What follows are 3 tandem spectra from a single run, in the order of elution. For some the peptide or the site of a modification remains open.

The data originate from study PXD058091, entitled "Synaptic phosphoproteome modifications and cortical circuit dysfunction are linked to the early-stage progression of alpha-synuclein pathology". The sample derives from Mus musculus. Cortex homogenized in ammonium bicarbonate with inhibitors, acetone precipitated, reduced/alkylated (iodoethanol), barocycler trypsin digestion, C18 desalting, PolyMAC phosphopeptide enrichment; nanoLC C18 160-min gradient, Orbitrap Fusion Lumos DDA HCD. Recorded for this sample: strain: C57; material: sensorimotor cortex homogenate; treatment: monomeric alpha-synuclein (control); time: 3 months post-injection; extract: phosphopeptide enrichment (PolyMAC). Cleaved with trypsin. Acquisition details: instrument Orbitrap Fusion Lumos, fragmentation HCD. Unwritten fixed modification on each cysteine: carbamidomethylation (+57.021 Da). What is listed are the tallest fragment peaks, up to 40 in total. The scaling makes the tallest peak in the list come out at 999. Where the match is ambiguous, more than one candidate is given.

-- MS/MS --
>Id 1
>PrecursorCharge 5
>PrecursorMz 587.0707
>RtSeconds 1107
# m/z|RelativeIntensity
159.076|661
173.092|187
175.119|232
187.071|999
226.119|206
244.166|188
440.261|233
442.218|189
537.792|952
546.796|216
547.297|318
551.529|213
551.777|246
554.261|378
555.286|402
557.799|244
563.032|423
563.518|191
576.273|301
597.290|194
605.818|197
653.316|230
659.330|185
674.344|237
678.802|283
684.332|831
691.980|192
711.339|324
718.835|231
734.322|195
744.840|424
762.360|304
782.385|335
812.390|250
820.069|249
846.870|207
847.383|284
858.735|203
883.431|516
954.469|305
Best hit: no reliable match

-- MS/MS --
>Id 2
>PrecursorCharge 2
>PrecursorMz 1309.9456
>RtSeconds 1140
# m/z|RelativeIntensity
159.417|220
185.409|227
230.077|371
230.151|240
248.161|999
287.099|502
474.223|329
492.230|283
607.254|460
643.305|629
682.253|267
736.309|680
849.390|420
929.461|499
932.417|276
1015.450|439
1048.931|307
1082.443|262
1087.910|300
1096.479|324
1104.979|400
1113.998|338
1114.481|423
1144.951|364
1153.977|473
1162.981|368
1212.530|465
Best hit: NDGVKES(+79.97)S(+79.97)ES(+79.97)TNTT(+79.97)IEDEDTK
Assignment confidence: doubtful
Other contenders: NDGVKES(+79.97)S(+79.97)ES(+79.97)T(+79.97)NTTIEDEDTK - doubtful; NDGVKESS(+79.97)ES(+79.97)T(+79.97)NTT(+79.97)IEDEDTK - doubtful; NDGVKES(+79.97)S(+79.97)EST(+79.97)NTT(+79.97)IEDEDTK - doubtful
These differ only in where the modification sits.
Ions assigned (first sequence): 248.161 = y2 | 492.230 = y4 | 607.254 = y5 | 736.309 = y6 | 849.390 = y7 | 230.077 = b2 | 287.099 = b3 | 643.305 = b6 | 230.151 = y2-H2O | 474.223 = y4-H2O | 932.417 = y8-H3PO4

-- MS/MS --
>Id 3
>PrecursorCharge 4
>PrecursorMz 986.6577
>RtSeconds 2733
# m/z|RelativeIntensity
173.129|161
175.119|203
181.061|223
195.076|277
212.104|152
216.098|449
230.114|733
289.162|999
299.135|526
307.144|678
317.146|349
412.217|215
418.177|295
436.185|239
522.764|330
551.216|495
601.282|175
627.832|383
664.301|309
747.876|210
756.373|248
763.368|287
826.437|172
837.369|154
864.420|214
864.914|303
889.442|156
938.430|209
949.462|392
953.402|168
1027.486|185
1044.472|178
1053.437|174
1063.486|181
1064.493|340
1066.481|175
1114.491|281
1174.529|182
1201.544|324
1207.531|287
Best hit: TQSIY(+79.97)DDKNHRESNSNQCVY(+79.97)AAHN(+0.98)SVVIDECK via the M+1 peak
Assignment confidence: fairly confident
Other contenders: -
Ions assigned: 307.144 = y2 | 436.185 = y3 | 551.216 = y4 | 664.301 = y5 | 763.368 = y6 | 949.462 = y8 | 1064.493 = y9 | 1201.544 = y10 | 601.282 = y10++ | 230.114 = b2 | 317.146 = b3 | 418.177 = y3-H2O | 212.104 = b2-H2O | 299.135 = b3-H2O | 412.217 = b4-H2O | 216.098 = QS internal